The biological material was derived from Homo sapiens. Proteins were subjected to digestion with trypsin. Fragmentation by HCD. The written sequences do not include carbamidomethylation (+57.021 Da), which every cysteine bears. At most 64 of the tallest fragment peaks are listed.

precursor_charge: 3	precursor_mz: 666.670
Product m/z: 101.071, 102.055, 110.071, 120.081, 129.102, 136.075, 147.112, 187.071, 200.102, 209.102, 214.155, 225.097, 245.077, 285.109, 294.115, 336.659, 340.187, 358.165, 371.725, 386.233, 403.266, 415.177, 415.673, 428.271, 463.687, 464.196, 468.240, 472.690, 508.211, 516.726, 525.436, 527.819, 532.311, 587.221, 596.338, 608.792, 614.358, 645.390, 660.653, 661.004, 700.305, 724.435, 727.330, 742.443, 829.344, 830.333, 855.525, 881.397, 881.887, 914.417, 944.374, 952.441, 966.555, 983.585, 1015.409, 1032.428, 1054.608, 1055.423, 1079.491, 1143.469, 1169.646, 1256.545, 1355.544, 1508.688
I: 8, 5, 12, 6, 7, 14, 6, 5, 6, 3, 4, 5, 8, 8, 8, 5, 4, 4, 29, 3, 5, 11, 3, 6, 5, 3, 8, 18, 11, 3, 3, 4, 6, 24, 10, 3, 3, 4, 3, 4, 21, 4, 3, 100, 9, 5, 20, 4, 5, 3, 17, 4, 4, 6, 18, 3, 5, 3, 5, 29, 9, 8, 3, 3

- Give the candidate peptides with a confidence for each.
  1) HSQSM[Oxidation]IEDAQLPLEQKK: 99%

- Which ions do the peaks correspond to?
  * 147.112 = y1
* 403.266 = y3
* 532.311 = y4
* 645.390 = y5
* 742.443 = y6
* 371.725 = y6²⁺
* 855.525 = y7
* 428.271 = y7²⁺
* 983.585 = y8
* 527.819 = y9²⁺
* 1169.646 = y10
* 225.097 = b2
* 587.221 = b5
* 294.115 = b5²⁺
* 700.305 = b6
* 829.344 = b7
* 415.177 = b7²⁺
* 944.374 = b8
* 472.690 = b8²⁺
* 1015.409 = b9
* 508.211 = b9²⁺
* 1143.469 = b10
* 1256.545 = b11
* 129.102 = y1-H2O
* 724.435 = y6-H2O
* 966.555 = y8-NH3
* 285.109 = b5-H2O²⁺
* 463.687 = b8-H2O²⁺
* 187.071 = internal DA
* 200.102 = internal AQ
* 245.077 = internal ED
* 340.187 = internal PLE
* 468.240 = internal PLEQ
* 596.338 = internal PLEQK
* 101.071 = immonium Q
* 102.055 = immonium E
* 110.071 = immonium H